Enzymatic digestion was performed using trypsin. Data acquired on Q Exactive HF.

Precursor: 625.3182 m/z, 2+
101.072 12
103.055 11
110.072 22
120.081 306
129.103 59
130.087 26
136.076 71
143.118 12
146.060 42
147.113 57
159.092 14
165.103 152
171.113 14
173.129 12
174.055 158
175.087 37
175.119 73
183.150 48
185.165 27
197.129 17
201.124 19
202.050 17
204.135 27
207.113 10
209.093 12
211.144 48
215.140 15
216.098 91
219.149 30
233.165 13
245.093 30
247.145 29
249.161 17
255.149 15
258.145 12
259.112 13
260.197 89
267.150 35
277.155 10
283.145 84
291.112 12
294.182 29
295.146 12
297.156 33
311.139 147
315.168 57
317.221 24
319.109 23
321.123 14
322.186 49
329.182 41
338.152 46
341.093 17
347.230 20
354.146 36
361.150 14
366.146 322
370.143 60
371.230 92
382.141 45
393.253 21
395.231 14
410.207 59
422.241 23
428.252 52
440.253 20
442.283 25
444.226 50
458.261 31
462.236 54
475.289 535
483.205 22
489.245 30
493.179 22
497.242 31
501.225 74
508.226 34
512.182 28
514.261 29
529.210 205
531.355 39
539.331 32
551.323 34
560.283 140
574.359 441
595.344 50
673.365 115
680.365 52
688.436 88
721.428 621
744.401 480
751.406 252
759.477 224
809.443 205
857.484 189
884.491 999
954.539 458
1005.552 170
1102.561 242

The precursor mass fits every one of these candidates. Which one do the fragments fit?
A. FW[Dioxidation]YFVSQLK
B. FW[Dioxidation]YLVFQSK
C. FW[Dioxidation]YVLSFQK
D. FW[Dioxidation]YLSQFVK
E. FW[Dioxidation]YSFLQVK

Option A. How many b and y ions does each candidate match? 9 for A, 6 for B, 7 for C, 7 for D and 6 for E.

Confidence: very likely, 90%
Peak annotations:
imm Q	101.07
imm F	120.08
y1-H2O	129.10
y1-NH3	130.09
imm Y	136.08
y1	147.11
imm W	159.09
SQ internal	216.10
FV-CO internal	219.15
FV internal	247.15
y2	260.20
YF-CO internal	283.15
VSQ-H2O internal	297.16
YF internal	311.14
VSQ internal	315.17
SQL internal	329.18
a2	338.15
W[Dioxidation]Y-CO internal	354.15
b2	366.15
y3-NH3	371.23
W[Dioxidation]Y internal	382.14
YFV internal	410.21
VSQL internal	428.25
y4-NH3	458.26
FVSQ internal	462.24
y4	475.29
YFVS internal	497.24
b3	529.21
y5	574.36
y6	721.43
y7	884.49
y8	1102.56